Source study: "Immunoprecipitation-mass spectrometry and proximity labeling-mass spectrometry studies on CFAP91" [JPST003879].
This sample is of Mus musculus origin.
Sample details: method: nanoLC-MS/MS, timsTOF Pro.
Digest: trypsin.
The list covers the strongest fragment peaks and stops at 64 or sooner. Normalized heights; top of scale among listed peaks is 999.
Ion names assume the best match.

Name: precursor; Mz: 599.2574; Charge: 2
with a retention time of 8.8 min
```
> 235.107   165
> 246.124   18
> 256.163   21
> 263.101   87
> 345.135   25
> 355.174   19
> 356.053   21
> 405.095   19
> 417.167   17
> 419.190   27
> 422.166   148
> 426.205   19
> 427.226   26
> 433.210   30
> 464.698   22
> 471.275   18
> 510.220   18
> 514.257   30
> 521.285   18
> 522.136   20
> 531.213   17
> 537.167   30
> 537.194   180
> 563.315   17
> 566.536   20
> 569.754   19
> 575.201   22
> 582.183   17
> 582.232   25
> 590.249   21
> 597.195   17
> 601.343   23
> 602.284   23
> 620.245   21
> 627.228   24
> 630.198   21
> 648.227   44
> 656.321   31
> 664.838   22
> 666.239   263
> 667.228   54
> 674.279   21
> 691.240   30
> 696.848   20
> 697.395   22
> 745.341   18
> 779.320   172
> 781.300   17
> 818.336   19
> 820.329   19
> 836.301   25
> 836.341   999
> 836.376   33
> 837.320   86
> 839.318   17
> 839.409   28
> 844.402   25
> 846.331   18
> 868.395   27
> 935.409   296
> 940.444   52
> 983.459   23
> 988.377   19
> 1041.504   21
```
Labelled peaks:
y3 +C[Carbamidomethyl]DK	422.17
y4 +D	537.19
y5 +E	666.24
y6 +L	779.32
y7 +G	836.34
y8 +V	935.41
b2 +DF	263.10
b4 +VG	419.19
y5-H2O	648.23
y7-H2O	818.34
a2	235.11
p-H2O++	590.25
Possible identities:
1. DFVGLEDC[Carbamidomethyl]DK (0.99)
Monoisotopic mass: 1196.5020 Da
Precursor error: -1.4 ppm
Cleavages seen: 6 of 9
Source protein: Intraflagellar transport protein 140 homolog (Ift140, E9PY46)
Position in protein: 762-771
Organism: Mus musculus
Observed mass: 1196.500 Da
Residues the ladder does not order: D1-F2, C8-K10